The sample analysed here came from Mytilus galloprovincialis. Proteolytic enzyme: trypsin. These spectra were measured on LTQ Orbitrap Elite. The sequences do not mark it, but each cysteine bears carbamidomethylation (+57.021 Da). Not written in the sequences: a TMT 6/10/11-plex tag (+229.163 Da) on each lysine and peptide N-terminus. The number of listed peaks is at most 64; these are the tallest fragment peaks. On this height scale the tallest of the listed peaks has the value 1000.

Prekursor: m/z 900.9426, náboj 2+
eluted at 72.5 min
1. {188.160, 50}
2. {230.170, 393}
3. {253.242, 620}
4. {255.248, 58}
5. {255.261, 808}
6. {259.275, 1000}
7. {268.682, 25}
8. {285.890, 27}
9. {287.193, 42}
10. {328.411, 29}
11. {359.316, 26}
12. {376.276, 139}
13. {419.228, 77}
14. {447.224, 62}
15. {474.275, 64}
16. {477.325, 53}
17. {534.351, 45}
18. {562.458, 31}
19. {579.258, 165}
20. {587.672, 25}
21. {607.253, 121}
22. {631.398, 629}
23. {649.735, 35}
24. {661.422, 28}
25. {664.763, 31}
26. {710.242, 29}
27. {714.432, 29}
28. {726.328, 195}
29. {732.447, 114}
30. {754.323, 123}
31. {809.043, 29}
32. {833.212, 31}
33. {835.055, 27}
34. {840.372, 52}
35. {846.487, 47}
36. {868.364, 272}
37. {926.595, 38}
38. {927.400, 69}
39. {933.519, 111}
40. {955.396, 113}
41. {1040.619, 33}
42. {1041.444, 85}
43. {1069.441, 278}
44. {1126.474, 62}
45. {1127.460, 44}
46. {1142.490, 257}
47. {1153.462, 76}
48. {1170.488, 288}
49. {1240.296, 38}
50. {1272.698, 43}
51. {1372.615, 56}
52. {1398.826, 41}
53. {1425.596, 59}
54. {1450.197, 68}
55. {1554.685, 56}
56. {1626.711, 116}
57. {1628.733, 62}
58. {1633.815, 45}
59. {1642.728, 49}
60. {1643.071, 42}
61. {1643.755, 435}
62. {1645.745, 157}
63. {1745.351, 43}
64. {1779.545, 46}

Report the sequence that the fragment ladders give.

Precursor: m/z 900.9426; charge: 2+; neutral mass: 1799.871 Da.

y ladder from the C-terminus, baseline water + proton = 19.018:
y1 376.276: +357.258 = K(+229.16)
y2 477.325: +101.049 = T
y3 534.351: +57.026 = G
y4 631.398: +97.047 = P
y5 732.447: +101.049 = T
y6 846.487: +114.040 = N
y7 933.519: +87.032 = S
From the last y ion to the intact peptide (MH+): 867.36 = a gap (residues unknown)

Beginning at a proton (1.007), read the b ions from the N-terminus:
b1 287.193: +286.186 = G with the terminal +229.16
b2 447.224: +160.031 = C(+57.02)
b3 607.253: +160.029 = C(+57.02)
b4 754.323: +147.070 = F
b5 868.364: +114.041 = N
b6 955.396: +87.032 = S
b7 1069.441: +114.045 = N
b8 1170.488: +101.047 = T
b 1425.596: +255.108 = a gap (residues unknown)
Last b ion to MH+ minus water: 357.27 = K(+229.16)

The matched sequence, GCCFNSNTPGTK, has a theoretical mass of 1799.870 Da.

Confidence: confident, 99%
Assignments: 376.276 y1 +K, 477.325 y2 +T, 534.351 y3 +G, 631.398 y4 +P, 732.447 y5 +T, 846.487 y6 +N, 933.519 y7 +S, 287.193 b1 +G, 447.224 b2 +C, 607.253 b3 +C, 754.323 b4 +F, 868.364 b5 +N, 955.396 b6 +S, 1069.441 b7 +N, 1170.488 b8 +T, 1425.596 b11 +PGT, 714.432 y5-H2O, 1153.462 b8-NH3, 419.228 a2, 579.258 a3, 726.328 a4, 840.372 a5, 927.400 a6, 1041.444 a7, 1142.490 a8, 230.170 whole tag